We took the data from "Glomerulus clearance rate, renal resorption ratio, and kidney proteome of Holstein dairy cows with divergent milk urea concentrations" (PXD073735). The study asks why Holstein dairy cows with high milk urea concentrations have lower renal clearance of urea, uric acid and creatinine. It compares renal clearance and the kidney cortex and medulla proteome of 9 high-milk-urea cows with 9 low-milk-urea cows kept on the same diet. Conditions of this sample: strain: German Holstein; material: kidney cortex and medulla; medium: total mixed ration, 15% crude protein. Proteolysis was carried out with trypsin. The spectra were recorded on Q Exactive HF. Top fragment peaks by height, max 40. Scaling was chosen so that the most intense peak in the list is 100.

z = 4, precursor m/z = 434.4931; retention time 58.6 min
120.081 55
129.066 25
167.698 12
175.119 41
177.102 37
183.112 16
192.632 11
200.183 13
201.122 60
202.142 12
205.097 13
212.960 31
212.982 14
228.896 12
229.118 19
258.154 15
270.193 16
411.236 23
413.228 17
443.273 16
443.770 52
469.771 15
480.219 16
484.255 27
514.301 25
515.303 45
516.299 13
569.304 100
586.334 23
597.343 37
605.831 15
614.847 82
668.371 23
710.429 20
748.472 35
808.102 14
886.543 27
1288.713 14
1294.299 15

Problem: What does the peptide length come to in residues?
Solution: Number of residues: 15.

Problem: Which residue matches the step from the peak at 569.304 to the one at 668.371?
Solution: The gap comes to 99.067. The residue that fits is valine (V), residue mass 99.068.

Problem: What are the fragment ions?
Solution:
* 175.12 = y1 +R
* 413.23 = y3 +HT
* 484.26 = y4 +A
* 597.34 = y5 +L
* 710.43 = y6 +L
* 469.77 = y8²⁺ +VE
* 270.19 = b2 +LR
* 569.30 = b5 +PSD
* 668.37 = b6 +V
* 258.15 = y2-H2O
* 411.24 = y7-H2O²⁺

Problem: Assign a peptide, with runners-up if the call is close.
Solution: LRPSDVEVELLAHTR
Confidence: firm

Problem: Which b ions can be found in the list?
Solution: b2, b5 and b6.

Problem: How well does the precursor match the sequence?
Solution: The calculated m/z is 434.4929, so the error is +0.5 ppm.

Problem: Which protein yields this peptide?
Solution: Sarcosine dehydrogenase (SARDH, E1BB28), residues 117 to 131.